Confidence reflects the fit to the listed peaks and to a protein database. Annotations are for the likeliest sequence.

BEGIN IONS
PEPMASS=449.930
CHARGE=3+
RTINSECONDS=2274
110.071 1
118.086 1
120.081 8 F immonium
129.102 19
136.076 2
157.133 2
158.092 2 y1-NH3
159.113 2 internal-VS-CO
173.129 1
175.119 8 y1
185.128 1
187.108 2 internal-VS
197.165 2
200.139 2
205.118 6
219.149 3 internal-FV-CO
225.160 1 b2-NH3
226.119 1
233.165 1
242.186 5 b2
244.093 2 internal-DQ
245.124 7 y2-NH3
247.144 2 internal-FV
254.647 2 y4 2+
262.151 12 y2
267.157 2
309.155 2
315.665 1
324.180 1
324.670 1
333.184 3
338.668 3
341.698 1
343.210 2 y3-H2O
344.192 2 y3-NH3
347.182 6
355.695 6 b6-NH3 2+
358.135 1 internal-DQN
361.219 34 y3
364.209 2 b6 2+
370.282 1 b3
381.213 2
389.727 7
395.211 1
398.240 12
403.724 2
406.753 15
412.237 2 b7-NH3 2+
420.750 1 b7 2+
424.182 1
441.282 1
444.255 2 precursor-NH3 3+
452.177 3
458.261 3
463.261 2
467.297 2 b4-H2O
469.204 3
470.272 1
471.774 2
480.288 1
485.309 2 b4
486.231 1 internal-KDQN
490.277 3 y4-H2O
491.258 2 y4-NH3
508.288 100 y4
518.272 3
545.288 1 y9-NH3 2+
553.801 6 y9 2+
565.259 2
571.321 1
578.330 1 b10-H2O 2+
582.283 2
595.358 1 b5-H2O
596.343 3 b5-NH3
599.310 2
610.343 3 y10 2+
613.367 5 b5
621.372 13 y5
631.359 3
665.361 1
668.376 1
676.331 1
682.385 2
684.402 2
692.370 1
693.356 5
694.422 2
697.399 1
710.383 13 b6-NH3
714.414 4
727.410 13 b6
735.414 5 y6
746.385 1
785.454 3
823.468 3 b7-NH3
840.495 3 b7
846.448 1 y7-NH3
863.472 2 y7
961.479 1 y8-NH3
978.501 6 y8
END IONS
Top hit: KLKDQNIFVSR
P(correct): 0.99
Calculated mass: 1346.7670 Da
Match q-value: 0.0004
Protein: RNA-binding protein 28 (RBM28, Q9NW13)
Residues: 476-486
Species: Homo sapiens
Precursor neutral mass: 1346.768 Da
Further peaks fit a co-eluting peptide: LAKQPGVSV, 2+, precursor 449.77. Ions: 118.09 -> y1 | 185.13 -> b2 | 205.12 -> y2 | 441.28 -> b4 | 458.26 -> y5 | 694.42 -> b7 | 714.41 -> y7 | 785.45 -> y8

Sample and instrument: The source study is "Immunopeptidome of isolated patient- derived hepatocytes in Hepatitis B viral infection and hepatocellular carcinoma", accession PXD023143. Sample organism: Homo sapiens. The sample: extract: HLA-I bound peptides (immunoprecipitation). Protease treatment was omitted before the peptides were measured. Recorded with HCD fragmentation (instrument: Orbitrap Fusion Lumos).